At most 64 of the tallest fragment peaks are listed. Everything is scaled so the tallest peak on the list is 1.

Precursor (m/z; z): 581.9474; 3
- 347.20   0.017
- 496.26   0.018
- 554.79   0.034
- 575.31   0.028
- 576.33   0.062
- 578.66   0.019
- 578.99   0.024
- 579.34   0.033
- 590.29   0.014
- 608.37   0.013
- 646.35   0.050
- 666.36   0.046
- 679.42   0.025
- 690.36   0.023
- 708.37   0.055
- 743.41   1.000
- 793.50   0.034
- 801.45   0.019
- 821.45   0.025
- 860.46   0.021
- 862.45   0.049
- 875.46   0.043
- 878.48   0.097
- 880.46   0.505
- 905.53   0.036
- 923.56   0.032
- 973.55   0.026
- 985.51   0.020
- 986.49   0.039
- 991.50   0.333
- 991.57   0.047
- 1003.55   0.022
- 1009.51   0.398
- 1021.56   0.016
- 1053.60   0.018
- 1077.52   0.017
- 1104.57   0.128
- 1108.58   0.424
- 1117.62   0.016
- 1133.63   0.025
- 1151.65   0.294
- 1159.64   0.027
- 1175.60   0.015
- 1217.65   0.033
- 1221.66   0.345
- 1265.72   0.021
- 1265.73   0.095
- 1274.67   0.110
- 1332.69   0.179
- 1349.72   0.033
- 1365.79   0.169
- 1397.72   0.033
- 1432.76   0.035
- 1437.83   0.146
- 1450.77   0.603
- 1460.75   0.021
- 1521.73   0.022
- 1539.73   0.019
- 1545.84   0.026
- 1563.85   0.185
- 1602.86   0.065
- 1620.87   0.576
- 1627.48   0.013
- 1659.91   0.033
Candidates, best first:
#1 GFDTFVTTHYEEAVK [low]
Measured neutral mass: 1742.820 Da
What each peak is: 575.31 [y5], 1077.52 [y9], 1521.73 [y13-H2O], 1539.73 [y13]

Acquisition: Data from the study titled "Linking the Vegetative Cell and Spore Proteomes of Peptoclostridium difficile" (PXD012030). Sample from Clostridioides difficile 630. Recorded for this sample: strain: 630; method: 15N metabolic labelling; ZIC-HILIC fractionation; nanoLC FT-ICR MS/MS. Peptides were generated by digestion with trypsin.